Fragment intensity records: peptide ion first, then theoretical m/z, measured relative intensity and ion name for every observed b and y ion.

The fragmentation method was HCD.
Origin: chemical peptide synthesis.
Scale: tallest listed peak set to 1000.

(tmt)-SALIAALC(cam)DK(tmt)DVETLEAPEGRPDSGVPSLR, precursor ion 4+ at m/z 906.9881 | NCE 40
  175.119 / 730 <y1+>
  288.203 / 70 <y2+>
  317.202 / 330 <b1+>
  358.208 / 40 <y7++>
  375.235 / 30 <y3+>
  388.239 / 590 <b2+>
  464.248 / 30 <y9++>
  472.288 / 290 <y4+>
  501.323 / 910 <b3+>
  542.299 / 30 <y10++>
  570.810 / 420 <y11++>
  614.407 / 580 <b4+>
  628.378 / 90 <y6+>
  683.857 / 90 <y13++>
  685.445 / 480 <b5+>
  715.410 / 1000 <y7+>
  719.376 / 440 <y14++>
  751.444 / 60 <b10++>
  756.482 / 420 <b6+>
  783.897 / 30 <y15++>
  808.958 / 350 <b11++>
  827.776 / 170 <y21+++>
  830.437 / 50 <y8+>
  840.439 / 60 <y16++>
  858.492 / 70 <b12++>
  866.119 / 10 <y22+++>
  869.566 / 130 <b7+>
  890.963 / 100 <y17++>
  900.154 / 20 <b21+++>
  919.462 / 30 <y23+++>
  923.013 / 150 <b13++>
  927.489 / 430 <y9+>
  955.484 / 50 <y18++>
  957.157 / 20 <y24+++>
  970.848 / 50 <b23+++>
  973.537 / 110 <b14++>
  980.836 / 20 <y25+++>
  1004.515 / 60 <y26+++>
  1005.019 / 170 <y19++>
  1018.865 / 30 <b25+++>
  1029.596 / 30 <b8+>
  1030.079 / 40 <b15++>
  1042.210 / 30 <y27+++>
  1051.888 / 10 <b26+++>
  1062.532 / 40 <y20++>
  1079.904 / 10 <y28+++>
  1094.600 / 110 <b16++>
  1103.583 / 30 <y29+++>
  1130.119 / 40 <b17++>
  1140.612 / 40 <y11+>
  1144.623 / 120 <b9+>
  1150.945 / 30 <b29+++>
  1241.161 / 30 <y21++>
  1298.674 / 20 <y22++>
  1366.707 / 20 <y13+>
  1378.690 / 40 <y23++>
  1435.232 / 10 <y24++>
  1437.745 / 20 <y14+>
  1506.269 / 10 <y26++>

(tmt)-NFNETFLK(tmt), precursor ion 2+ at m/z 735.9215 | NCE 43
  344.213 / 1000 <b1+>
  376.276 / 780 <y1+>
  489.360 / 350 <y2+>
  491.282 / 310 <b2+>
  605.324 / 330 <b3+>
  636.428 / 230 <y3+>
  734.367 / 360 <b4+>
  737.476 / 180 <y4+>
  835.415 / 280 <b5+>
  866.518 / 60 <y5+>
  980.561 / 50 <y6+>
  982.483 / 110 <b6+>
  1095.567 / 40 <b7+>
  1127.630 / 30 <y7+>

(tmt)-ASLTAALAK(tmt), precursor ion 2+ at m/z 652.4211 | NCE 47
  301.207 / 870 <b1+>
  376.276 / 540 <y1+>
  388.239 / 1000 <b2+>
  447.313 / 360 <y2+>
  501.323 / 350 <b3+>
  502.321 / 250 <y8++>
  560.397 / 130 <y3+>
  602.371 / 360 <b4+>
  631.434 / 100 <y4+>
  673.408 / 320 <b5+>
  702.471 / 50 <y5+>
  744.445 / 210 <b6+>
  803.519 / 30 <y6+>
  857.529 / 30 <b7+>

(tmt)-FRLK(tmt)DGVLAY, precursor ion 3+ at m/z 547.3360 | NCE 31
  182.081 / 658 <y1+>
  253.118 / 369 <y2+>
  267.173 / 53 <b2++>
  366.202 / 26 <y3+>
  502.344 / 53 <b4++>
  522.292 / 26 <y5+>
  559.858 / 895 <b5++>
  588.369 / 105 <b6++>
  632.385 / 53 <y9++>
  637.903 / 658 <b7++>
  694.445 / 1000 <b8++>
  729.964 / 763 <b9++>

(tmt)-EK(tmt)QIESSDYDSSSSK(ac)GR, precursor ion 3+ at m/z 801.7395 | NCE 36
  175.119 / 190 <y1+>
  232.140 / 50 <y2+>
  358.739 / 90 <b2++>
  359.213 / 170 <b1+>
  422.768 / 440 <b3++>
  479.310 / 290 <b4++>
  489.278 / 90 <y4+>
  543.832 / 720 <b5++>
  576.310 / 120 <y5+>
  587.348 / 250 <b6++>
  630.864 / 150 <b7++>
  663.342 / 110 <y6+>
  688.377 / 1000 <b8++>
  750.374 / 940 <y7+>
  769.909 / 520 <b9++>
  827.422 / 680 <b10++>
  865.401 / 230 <y8+>
  870.938 / 130 <b11++>
  914.454 / 60 <b12++>
  1023.003 / 90 <y16++>
  1028.464 / 450 <y9+>
  1086.656 / 60 <b5+>
  1115.050 / 140 <b16++>
  1143.491 / 150 <y10+>
  1230.523 / 150 <y11+>
  1317.555 / 230 <y12+>
  1446.598 / 80 <y13+>

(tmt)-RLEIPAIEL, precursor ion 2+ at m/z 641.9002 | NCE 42
  132.102 / 200 <y1+>
  261.145 / 50 <y2+>
  371.245 / 190 <b4++>
  374.229 / 10 <y3+>
  386.271 / 130 <b1+>
  419.771 / 1000 <b5++>
  455.290 / 900 <b6++>
  499.355 / 40 <b2+>
  511.832 / 130 <b7++>
  542.318 / 20 <y5+>
  576.353 / 70 <b8++>
  628.398 / 370 <b3+>
  741.482 / 160 <b4+>
  838.535 / 60 <b5+>
  909.572 / 400 <b6+>
  1022.656 / 40 <b7+>
  1151.699 / 10 <b8+>

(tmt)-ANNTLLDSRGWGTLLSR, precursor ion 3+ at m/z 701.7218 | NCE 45
  175.119 / 1000 <y1+>
  262.151 / 200 <y2+>
  301.207 / 370 <b1+>
  375.235 / 130 <y3+>
  415.250 / 420 <b2+>
  488.319 / 120 <y4+>
  523.299 / 40 <y9++>
  529.293 / 600 <b3+>
  566.815 / 800 <y10++>
  589.367 / 100 <y5+>
  607.838 / 50 <b9++>
  624.328 / 20 <y11++>
  630.341 / 710 <b4+>
  636.349 / 20 <b10++>
  646.388 / 410 <y6+>
  737.412 / 20 <y13++>
  743.425 / 380 <b5+>
  757.899 / 70 <b12++>
  787.936 / 20 <y14++>
  808.423 / 80 <b13++>
  832.468 / 220 <y7+>
  844.958 / 20 <y15++>
  856.509 / 120 <b6+>
  889.489 / 610 <y8+>
  971.536 / 320 <b7+>
  1058.568 / 30 <b8+>
  1132.622 / 30 <y10+>
  1457.770 / 30 <b11+>
  1514.791 / 20 <b12+>